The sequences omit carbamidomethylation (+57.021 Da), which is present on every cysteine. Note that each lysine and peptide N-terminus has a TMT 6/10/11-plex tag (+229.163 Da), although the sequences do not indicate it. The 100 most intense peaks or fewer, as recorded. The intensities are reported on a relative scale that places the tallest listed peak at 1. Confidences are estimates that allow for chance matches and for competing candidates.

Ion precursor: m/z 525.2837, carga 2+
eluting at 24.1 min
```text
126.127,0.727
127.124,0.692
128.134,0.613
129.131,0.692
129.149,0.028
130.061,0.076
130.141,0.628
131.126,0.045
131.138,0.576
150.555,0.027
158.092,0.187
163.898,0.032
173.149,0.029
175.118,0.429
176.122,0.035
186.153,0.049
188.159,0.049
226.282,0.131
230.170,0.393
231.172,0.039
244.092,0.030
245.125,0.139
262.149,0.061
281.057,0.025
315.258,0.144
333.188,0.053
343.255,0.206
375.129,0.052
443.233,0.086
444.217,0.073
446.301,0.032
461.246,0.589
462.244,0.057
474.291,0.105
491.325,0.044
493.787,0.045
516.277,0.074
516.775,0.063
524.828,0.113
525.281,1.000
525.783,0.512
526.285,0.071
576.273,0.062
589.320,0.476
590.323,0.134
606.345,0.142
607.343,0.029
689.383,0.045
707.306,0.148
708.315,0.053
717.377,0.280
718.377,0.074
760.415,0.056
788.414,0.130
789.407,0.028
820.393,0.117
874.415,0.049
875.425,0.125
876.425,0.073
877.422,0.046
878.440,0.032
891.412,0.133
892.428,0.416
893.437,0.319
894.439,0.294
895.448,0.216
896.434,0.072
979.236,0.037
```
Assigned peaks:
reporter ion	126.13
reporter ion	127.12
reporter ion	128.13
reporter ion	129.13
reporter ion	130.14
reporter ion	131.14
y1-NH3	158.09
y1	175.12
y1 isotope	176.12
tag ion	230.17
tag ion isotope	231.17
internal-DQ	244.09
y2-NH3	245.13
y2	262.15
a1	315.26
y3	333.19
b1	343.26
internal-MDQ	375.13
y4-H2O	443.23
y4-NH3	444.22
a2	446.30
y4	461.25
b2	474.29
parent-H2O²⁺	516.28
parent-H2O²⁺ isotope	516.78
parent²⁺	525.28
parent²⁺ isotope	525.78
parent²⁺ 2nd isotope	526.29
y5	576.27
b3	589.32
b3 isotope	590.32
a4	689.38
y6	707.31
y6 isotope	708.32
b4	717.38
b4 isotope	718.38
a5	760.42
b5	788.41
Match: LMDQASR - 99%
Molecular formula: C40[13C]4H77N12[15N]O14S; Monoisotopic mass: 1048.5538 Da; Precursor mass error: -0.9 ppm

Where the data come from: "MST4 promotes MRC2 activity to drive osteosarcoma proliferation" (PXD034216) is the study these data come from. The sample under study is from Homo sapiens. Conditions of this sample: strain: SaOS-2; material: osteosarcoma cells; tmt mix: MST4 overexpression and empty vector control, three replicates each. The sample was digested using trypsin. The measurements used Orbitrap Fusion as the mass spectrometer and HCD for fragmentation.